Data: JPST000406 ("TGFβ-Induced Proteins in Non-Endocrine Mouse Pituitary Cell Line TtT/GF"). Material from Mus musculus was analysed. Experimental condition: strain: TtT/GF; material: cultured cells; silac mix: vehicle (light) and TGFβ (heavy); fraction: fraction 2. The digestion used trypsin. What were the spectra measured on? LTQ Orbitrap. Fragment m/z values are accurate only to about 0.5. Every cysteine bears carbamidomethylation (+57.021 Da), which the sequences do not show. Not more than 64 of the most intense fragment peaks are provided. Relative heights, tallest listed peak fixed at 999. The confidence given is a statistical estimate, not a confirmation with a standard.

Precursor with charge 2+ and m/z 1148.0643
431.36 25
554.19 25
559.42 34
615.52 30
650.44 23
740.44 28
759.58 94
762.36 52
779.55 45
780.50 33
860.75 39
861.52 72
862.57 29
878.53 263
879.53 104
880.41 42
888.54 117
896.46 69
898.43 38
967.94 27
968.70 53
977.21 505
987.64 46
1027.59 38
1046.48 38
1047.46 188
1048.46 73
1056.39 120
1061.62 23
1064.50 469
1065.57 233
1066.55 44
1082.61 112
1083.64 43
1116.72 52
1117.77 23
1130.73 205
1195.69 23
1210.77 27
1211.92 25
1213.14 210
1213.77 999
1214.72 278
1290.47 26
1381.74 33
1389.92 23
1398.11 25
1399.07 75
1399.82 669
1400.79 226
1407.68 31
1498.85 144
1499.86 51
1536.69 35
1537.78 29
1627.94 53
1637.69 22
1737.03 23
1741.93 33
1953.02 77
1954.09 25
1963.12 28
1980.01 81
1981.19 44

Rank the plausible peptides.
ALGTPNNEVWPEVESLQDYK[Label:13C(6)] (99%)

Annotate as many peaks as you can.
y3+ 431.36, y4+ 559.42, y6+ 759.58, y7+ 888.54, y8+ 987.64, y9+ 1116.72, y10+ 1213.77, y11+ 1399.82, y12+ 1498.85, y13+ 1627.94, y14+ 1741.93, y16+ 1953.02, y16++ 977.21, y17++ 1027.59, y18++ 1056.39, b6+ 554.19, b9+ 896.46, b10+ 1082.61, b13+ 1407.68, b14+ 1536.69, b16+ 1737.03, b18+ 1980.01, y10-H2O+ 1195.69, y11-H2O+ 1381.74, b7-H2O+ 650.44, b8-H2O+ 779.55, b9-H2O+ 878.53, b10-H2O+ 1064.50, b13-H2O+ 1389.92, b18-NH3+ 1963.12, b10+ M+1 1083.64, y9+ M+1 1117.77, y10+ M+1 1214.72, y11+ M+1 1400.79, y12+ M+1 1499.86, b14+ M+1 1537.78, y16+ M+1 1954.09, b18+ M+1 1981.19